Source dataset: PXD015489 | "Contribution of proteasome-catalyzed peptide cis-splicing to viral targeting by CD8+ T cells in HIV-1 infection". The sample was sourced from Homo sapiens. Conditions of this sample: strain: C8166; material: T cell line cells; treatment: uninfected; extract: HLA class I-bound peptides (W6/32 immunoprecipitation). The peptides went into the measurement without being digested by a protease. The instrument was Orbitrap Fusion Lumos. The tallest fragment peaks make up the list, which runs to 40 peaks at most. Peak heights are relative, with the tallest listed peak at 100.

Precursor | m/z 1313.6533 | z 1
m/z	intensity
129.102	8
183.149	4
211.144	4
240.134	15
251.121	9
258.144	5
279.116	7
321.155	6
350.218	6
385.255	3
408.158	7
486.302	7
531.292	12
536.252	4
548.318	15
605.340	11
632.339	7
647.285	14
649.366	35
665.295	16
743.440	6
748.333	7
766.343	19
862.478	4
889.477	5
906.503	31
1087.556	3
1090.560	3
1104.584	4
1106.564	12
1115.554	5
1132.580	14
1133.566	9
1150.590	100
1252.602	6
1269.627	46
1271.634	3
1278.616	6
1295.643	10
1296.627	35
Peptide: FMEKETPLRY
How sure: high
Not ruled out: -
Modifications: none
Elemental formula: C60H92N14O17S
Theoretical neutral mass: 1312.6486 Da
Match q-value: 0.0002
Protein: Protein C-mannosyl-transferase DPY19L1 (DPY19L1, Q2PZI1)
Protein positions: 397-406
Observed mass: 1312.646 Da
Fragment assignments:
129.102	8	?
183.149	4	int PL-CO
211.144	4	int PL
240.134	15	int EK-H2O
251.121	9	a2
258.144	5	int EK
279.116	7	b2
321.155	6	?
350.218	6	?
385.255	3	?
408.158	7	b3
486.302	7	?
531.292	12	?
536.252	4	b4
548.318	15	y4
605.340	11	?
632.339	7	y5-NH3
647.285	14	b5-H2O
649.366	35	y5
665.295	16	b5
743.440	6	?
748.333	7	b6-H2O
766.343	19	b6
862.478	4	?
889.477	5	y7-NH3
906.503	31	y7
1087.556	3	?
1090.560	3	?
1104.584	4	a9
1106.564	12	?
1115.554	5	b9-NH3
1132.580	14	b9
1133.566	9	?
1150.590	100	?
1252.602	6	?
1269.627	46	?
1271.634	3	?
1278.616	6	?
1295.643	10	precursor-H2O
1296.627	35	precursor-NH3